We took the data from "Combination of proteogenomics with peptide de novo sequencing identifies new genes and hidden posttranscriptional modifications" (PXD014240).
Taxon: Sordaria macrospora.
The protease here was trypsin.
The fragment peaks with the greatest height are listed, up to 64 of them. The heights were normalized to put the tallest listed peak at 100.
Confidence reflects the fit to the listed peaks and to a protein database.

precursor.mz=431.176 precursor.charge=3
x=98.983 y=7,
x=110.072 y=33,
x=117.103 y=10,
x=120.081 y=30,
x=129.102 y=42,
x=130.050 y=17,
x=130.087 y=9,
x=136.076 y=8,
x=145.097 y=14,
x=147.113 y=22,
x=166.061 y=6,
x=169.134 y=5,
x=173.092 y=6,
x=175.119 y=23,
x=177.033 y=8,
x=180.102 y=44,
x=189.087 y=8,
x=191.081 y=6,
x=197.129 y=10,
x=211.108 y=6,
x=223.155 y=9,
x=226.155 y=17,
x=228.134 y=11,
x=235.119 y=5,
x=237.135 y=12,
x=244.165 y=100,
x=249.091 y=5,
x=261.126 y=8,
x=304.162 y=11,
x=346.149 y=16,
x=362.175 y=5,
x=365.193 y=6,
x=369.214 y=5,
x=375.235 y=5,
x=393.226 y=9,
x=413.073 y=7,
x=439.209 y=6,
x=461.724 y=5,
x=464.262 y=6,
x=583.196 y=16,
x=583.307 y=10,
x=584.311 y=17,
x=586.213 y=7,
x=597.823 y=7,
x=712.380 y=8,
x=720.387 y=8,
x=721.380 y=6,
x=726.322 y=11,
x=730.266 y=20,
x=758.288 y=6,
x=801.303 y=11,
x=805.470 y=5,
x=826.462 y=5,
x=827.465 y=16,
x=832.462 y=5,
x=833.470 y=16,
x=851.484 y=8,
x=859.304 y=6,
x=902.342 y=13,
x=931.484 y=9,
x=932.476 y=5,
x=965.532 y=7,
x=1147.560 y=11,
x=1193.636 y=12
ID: LM(+15.99)TAFC(+305.07)ER - 40%
Precursor neutral mass: 1290.506 Da
Labelled peaks:
120.081 Imm-F
175.119 y1+
197.129 b2-CH4SO+
261.126 b2+
304.162 y2+
362.175 b3+
369.214 b4-CH4SO+
859.304 y4+